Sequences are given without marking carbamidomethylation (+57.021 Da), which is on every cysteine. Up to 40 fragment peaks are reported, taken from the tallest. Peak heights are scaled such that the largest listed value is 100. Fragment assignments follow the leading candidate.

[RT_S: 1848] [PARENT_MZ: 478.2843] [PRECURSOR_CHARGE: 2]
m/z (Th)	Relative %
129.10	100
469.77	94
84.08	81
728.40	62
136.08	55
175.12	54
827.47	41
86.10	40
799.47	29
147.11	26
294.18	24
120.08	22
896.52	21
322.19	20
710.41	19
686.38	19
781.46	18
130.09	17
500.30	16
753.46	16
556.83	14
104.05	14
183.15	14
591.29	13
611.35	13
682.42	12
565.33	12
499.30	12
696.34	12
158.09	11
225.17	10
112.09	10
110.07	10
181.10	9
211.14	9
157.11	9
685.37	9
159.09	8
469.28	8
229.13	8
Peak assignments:
y1	147.11
y2	294.18
y5	565.33
y6	728.40
y7	827.47
y1-H2O	129.10
y1-NH3	130.09
b2-NH3	211.14
p-H2O++	469.28
p-NH3++	469.77
imm K-NH3	84.08
imm L/I	86.10
imm F	120.08
imm Y	136.08
Proposed peptides: {"KVYSALFK": 0.99}
Modifications: none | Calculated monoisotopic mass: 954.5539 Da | Precursor error: +0.2 ppm | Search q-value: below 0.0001 | Source protein: Tetratricopeptide repeat-containing protein (TGME49_223710, A0A125YL51) | Residues: 253-260 | Taxon: Toxoplasma gondii | Order taken from the database: S4-L6

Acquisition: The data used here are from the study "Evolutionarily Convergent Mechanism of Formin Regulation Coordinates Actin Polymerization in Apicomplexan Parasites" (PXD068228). Biological source: Toxoplasma gondii ME49. The sample: strain: ME49; extract: in-gel tryptic digest. Digestion enzyme: trypsin. The instrument was Orbitrap Eclipse.